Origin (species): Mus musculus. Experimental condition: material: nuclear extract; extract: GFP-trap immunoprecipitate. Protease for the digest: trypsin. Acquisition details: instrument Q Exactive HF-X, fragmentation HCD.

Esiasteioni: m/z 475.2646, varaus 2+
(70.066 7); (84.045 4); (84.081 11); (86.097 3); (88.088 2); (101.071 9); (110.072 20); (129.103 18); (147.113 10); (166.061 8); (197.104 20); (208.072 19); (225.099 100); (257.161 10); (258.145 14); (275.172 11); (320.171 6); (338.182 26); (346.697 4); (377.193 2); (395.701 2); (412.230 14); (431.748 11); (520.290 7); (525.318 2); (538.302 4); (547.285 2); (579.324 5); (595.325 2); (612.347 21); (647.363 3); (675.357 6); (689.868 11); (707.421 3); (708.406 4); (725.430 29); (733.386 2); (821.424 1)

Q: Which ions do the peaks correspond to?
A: 84.045 (imm Q-NH3), 84.081 (imm K-NH3), 86.097 (imm L/I), 101.071 (imm Q), 110.072 (imm H), 129.103 (y1-H2O), 147.113 (y1), 197.104 (a2), 225.099 (b2), 257.161 (y2-H2O), 258.145 (y2-NH3), 275.172 (y2), 320.171 (b3-H2O), 338.182 (b3), 412.230 (y3), 431.748 (y7++), 520.290 (b5-H2O), 525.318 (y4), 538.302 (b5), 595.325 (y5-NH3), 612.347 (y5), 647.363 (a6), 675.357 (b6), 707.421 (y6-H2O), 708.406 (y6-NH3), 725.430 (y6)

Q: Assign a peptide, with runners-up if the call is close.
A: SHLSIHQK, near certain

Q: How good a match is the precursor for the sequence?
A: The mass error is +0.6 ppm, as the calculated m/z is 475.2643.

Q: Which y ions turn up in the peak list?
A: y1, y2, y3, y4, y5, y6 and y7.

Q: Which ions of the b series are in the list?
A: b2, b3, b5 and b6.